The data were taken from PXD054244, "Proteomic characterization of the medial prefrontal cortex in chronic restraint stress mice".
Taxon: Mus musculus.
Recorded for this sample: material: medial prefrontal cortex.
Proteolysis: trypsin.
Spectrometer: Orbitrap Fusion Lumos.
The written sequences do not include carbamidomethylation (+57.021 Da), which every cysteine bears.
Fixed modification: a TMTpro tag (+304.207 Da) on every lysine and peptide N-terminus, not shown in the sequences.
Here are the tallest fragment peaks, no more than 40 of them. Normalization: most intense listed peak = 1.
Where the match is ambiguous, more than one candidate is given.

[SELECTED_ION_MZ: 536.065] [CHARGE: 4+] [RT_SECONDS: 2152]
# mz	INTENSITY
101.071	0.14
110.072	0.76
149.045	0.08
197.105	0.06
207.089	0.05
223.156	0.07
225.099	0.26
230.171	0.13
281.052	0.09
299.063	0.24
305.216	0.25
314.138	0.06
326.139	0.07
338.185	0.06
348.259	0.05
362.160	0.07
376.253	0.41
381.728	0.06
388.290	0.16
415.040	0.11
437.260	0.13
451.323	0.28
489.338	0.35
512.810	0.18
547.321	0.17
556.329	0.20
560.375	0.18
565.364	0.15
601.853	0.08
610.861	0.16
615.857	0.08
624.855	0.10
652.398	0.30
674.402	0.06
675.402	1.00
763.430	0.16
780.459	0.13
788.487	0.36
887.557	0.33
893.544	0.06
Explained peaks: 451.323 (y1 +K), 565.364 (y2 +N), 652.398 (y3 +S), 780.459 (y4 +Q), 893.544 (y5 +I), 376.253 (b1 +A), 489.338 (b2 +L), 560.375 (b3 +A), 675.402 (b4 +D), 788.487 (b5 +L), 887.557 (b6 +V), 512.810 (b7^2 +H), 556.329 (b8^2 +S), 624.855 (b9^2 +H), 763.430 (y4-17), 381.728 (y4-18^2), 547.321 (b8-18^2), 615.857 (b9-18^2), 348.259 (a1), 197.105 (int HS-28), 207.089 (int HS-18), 225.099 (int HS), 338.185 (int SHI), 362.160 (int HSH), 101.071 (immonium Q), 110.072 (immonium H), 305.216 (tag ion)
Match: ALADLVHSHIQSNK, confident
Mods: only the fixed ones | Molecular formula: C82[13C]14H159N23[15N]4O27 | Calculated mass: 2140.2250 Da | Matched intensity: 81% | Bonds covered: 13 of 13 | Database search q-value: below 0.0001 | From protein: Ferrochelatase, mitochondrial (Fech, P22315) | Protein positions: 379-392 | Species: Mus musculus | Order not fixed by the main ion series: none